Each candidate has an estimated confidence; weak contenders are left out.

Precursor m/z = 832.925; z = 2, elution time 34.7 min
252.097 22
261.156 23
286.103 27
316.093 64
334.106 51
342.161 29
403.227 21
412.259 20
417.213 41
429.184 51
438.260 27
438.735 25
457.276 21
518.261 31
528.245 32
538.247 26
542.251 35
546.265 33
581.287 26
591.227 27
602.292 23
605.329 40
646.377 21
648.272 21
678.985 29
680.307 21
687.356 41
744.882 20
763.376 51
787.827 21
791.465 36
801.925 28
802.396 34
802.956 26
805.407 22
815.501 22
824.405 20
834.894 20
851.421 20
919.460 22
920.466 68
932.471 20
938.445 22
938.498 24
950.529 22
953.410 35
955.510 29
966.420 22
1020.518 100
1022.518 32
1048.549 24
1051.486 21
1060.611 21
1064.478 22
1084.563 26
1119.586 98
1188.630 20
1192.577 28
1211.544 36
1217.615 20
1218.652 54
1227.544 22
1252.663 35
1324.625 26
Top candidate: EGM[Oxidation]LVVTGVDLLC[Carbamidomethyl]SR
Confidence: fairly high, 90%
PTMs: oxidation on M3 and carbamidomethylation on C13
Formula: C69H121N19O24S2
Share of listed intensity explained: 30%
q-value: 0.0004
Protein: Protein-glutamine gamma-glutamyltransferase K (Tgm1, Q9JLF6)
Residues: 106-120
Taxon: Mus musculus
Measured neutral mass: 1663.835 Da
Order not shown by the fragments: E1-M3, G8-V9, D10-R15
Peaks accounted for:
252.097 22 ?
261.156 23 ?
286.103 27 ?
316.093 64 b3-H2O
334.106 51 b3
342.161 29 ?
403.227 21 ?
412.259 20 ?
417.213 41 ?
429.184 51 b4-H2O
438.260 27 ?
438.735 25 ?
457.276 21 ?
518.261 31 a5
528.245 32 b5-H2O
538.247 26 ?
542.251 35 ?
546.265 33 b5
581.287 26 ?
591.227 27 ?
602.292 23 ?
605.329 40 ?
646.377 21 ?
648.272 21 ?
678.985 29 ?
680.307 21 ?
687.356 41 ?
744.882 20 ?
763.376 51 y6
787.827 21 ?
791.465 36 ?
801.925 28 ?
802.396 34 ?
802.956 26 ?
805.407 22 ?
815.501 22 ?
824.405 20 p-NH3²⁺
834.894 20 ?
851.421 20 ?
919.460 22 y8
920.466 68 ?
932.471 20 ?
938.445 22 ?
938.498 24 ?
950.529 22 ?
953.410 35 ?
955.510 29 ?
966.420 22 ?
1020.518 100 y9
1022.518 32 ?
1048.549 24 ?
1051.486 21 ?
1060.611 21 ?
1064.478 22 ?
1084.563 26 ?
1119.586 98 y10
1188.630 20 ?
1192.577 28 ?
1211.544 36 ?
1217.615 20 ?
1218.652 54 y11
1227.544 22 ?
1252.663 35 ?
1324.625 26 ?

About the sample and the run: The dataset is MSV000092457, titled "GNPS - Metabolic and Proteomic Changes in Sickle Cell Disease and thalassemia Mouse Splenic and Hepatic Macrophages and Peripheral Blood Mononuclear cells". Material from Mus musculus was analysed. Conditions of this sample: material: spleen macrophages; health: beta-thalassemia; genotype: Hbbth3/+ (heterozygous beta1/beta2 globin deletion). Protease used: trypsin. Spectra from timsTOF Pro 2.